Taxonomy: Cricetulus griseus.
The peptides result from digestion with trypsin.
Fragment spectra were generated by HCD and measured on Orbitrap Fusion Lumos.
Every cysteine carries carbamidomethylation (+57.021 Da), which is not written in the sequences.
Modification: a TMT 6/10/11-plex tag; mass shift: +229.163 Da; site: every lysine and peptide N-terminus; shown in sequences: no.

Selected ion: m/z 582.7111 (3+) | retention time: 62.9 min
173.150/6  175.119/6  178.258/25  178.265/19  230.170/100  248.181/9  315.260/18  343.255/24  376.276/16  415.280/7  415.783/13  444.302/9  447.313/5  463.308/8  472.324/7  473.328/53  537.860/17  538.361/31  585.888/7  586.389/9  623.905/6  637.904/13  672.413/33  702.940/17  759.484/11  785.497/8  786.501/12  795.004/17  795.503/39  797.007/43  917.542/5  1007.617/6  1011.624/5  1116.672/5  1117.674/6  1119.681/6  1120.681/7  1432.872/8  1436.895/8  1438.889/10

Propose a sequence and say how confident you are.
- LTLDLMKPK (0.99)

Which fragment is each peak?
[(230.170, "intact tag"), (315.260, "a1"), (343.255, "b1"), (376.276, "y1"), (444.302, "b2"), (473.328, "y2"), (537.860, "y5^2+"), (672.413, "b4"), (785.497, "b5")]

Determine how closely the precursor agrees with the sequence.
Against the calculated m/z of 582.7104, the error is +1.2 ppm.

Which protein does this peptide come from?
Ankyrin repeat domain-containing protein 13A (H671_4g13280, A0A061I0U5), residues 231 to 239; it is shared, with other genes numbering 2.